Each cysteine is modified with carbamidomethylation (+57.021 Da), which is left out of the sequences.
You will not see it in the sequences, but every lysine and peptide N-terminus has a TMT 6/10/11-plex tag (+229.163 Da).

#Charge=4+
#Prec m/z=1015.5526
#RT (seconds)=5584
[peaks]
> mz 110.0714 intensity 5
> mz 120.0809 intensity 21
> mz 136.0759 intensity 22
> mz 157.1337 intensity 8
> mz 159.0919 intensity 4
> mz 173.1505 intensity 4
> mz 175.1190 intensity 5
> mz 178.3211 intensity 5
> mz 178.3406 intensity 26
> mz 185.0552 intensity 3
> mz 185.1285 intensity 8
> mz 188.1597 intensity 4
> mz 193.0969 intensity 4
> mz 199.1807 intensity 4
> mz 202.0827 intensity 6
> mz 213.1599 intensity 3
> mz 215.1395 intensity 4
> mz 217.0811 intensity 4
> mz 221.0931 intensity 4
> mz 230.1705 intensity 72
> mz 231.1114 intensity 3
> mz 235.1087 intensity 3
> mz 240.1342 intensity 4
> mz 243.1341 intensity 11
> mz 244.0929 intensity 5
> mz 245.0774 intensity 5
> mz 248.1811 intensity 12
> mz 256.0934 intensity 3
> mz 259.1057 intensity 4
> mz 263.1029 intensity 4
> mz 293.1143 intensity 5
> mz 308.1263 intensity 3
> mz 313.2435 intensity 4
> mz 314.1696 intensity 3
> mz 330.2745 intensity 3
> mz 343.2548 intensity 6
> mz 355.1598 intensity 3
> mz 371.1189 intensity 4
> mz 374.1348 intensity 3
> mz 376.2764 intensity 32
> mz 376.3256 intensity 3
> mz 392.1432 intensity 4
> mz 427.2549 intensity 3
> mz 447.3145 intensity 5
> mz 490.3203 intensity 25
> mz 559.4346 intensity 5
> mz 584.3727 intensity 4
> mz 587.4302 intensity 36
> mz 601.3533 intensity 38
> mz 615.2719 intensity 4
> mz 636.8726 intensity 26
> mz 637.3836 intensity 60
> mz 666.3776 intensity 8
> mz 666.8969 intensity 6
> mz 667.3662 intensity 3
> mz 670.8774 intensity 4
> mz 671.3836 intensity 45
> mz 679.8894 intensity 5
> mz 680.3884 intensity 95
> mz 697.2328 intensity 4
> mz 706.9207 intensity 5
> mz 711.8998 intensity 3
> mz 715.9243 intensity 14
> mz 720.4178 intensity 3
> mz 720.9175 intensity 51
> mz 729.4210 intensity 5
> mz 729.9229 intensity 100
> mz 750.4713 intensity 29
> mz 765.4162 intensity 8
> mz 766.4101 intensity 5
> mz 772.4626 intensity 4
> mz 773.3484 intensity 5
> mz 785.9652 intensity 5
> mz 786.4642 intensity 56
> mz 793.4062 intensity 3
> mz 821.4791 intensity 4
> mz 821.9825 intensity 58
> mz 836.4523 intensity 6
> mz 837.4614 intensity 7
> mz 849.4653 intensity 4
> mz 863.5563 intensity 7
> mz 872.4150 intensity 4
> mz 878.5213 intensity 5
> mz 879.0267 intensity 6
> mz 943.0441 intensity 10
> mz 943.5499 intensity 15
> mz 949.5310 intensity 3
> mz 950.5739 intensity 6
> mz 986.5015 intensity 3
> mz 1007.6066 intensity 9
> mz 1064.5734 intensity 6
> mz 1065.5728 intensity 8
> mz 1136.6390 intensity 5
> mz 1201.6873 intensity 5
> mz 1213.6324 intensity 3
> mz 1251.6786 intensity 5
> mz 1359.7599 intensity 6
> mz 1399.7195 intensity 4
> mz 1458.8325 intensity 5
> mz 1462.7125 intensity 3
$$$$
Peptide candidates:
1) KPPTFGDASVIALELLNSGYEFDEGSIIFNK [near certain]
Modified residues: only the fixed ones | Molecular formula: C179[13C]12H295N38[15N]3O55 | Theoretical neutral mass: 4058.1861 Da | Precursor error: -1.2 ppm | Cleavages seen: 17 of 30 | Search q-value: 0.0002 | Protein's organism: Homo sapiens | Neutral mass: 4058.181 Da
Marked peaks:
120.08 → Imm-F
136.08 → Imm-Y
157.13 → IA-CO internal
185.13 → IA internal
193.10 → GY-CO internal
202.08 → NS internal
213.16 → VI internal
215.14 → LE-CO internal
217.08 → DE-CO internal
221.09 → GY internal
230.17 → cleaved tag
235.11 → FD-CO internal
243.13 → LE internal
244.09 → GDA internal
245.08 → DE internal
259.11 → NSG internal
263.10 → FD internal
293.11 → YE internal
308.13 → SGY internal
314.17 → ALE internal
374.13 → EFD-H2O internal
376.28 → y1
392.14 → EFD internal
427.25 → IALE internal
490.32 → y2
559.43 → a1
587.43 → b1
601.35 → b7++
636.87 → b8++
637.38 → y3
671.38 → b9-H2O++
680.39 → b9++
720.92 → b10-H2O++
729.92 → b10++
750.47 → y4
786.46 → b11++
821.98 → b12++
863.56 → y5
878.52 → b13++
879.03 → b13++ isotope
943.04 → b14++
943.55 → b14++ isotope
1007.61 → y7
1136.64 → y8
1201.69 → b7
1251.68 → y9
1359.76 → b9
1458.83 → b10

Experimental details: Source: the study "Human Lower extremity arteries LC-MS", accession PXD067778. The sample was taken from Homo sapiens. The sample: material: lower extremity artery. The protease here was trypsin. Fragmentation: HCD; instrument: TripleTOF 5600.